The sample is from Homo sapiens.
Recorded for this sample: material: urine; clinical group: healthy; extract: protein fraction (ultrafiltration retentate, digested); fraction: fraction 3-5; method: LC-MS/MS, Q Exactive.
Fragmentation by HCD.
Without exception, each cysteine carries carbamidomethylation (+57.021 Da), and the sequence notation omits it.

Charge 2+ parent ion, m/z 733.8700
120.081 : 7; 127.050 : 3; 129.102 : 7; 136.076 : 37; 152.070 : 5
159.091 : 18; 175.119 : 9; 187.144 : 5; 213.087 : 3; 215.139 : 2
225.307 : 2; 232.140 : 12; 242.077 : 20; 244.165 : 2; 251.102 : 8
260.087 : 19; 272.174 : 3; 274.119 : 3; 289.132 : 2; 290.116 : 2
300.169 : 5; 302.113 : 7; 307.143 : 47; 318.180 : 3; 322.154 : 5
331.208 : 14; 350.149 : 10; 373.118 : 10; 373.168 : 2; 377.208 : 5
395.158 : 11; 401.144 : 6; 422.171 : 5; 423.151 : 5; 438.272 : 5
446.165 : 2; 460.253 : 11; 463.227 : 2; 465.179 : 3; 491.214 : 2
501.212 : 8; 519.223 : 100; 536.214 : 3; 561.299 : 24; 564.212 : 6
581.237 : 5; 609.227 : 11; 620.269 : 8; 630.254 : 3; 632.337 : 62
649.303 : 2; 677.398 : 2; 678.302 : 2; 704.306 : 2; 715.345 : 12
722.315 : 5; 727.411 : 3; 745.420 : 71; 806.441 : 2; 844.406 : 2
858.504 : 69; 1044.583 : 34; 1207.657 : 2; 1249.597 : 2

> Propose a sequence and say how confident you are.
GSDYWLLATEVGR
How sure: near certain

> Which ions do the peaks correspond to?
m/z 127.050: b2-H2O
m/z 136.076: Y immonium
m/z 159.091: W immonium
m/z 175.119: y1
m/z 232.140: y2
m/z 242.077: b3-H2O
m/z 260.087: b3
m/z 272.174: int. WL-CO
m/z 300.169: int. WL
m/z 322.154: int. YW-CO
m/z 331.208: y3
m/z 350.149: int. YW
m/z 395.158: a4
m/z 423.151: b4
m/z 460.253: y4
m/z 465.179: int. DYW
m/z 561.299: y5
m/z 581.237: a5
m/z 609.227: b5
m/z 632.337: y6
m/z 704.306: b6-H2O
m/z 722.315: b6
m/z 727.411: y7-H2O
m/z 745.420: y7
m/z 858.504: y8
m/z 1044.583: y9
m/z 1207.657: y10

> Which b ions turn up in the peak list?
b3, b4, b5 and b6.

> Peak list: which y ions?
y1, y2, y3, y4, y5, y6, y7, y8, y9 and y10.

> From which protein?
Transmembrane protein 182 (TMEM182, Q6ZP80), residues 26 to 38.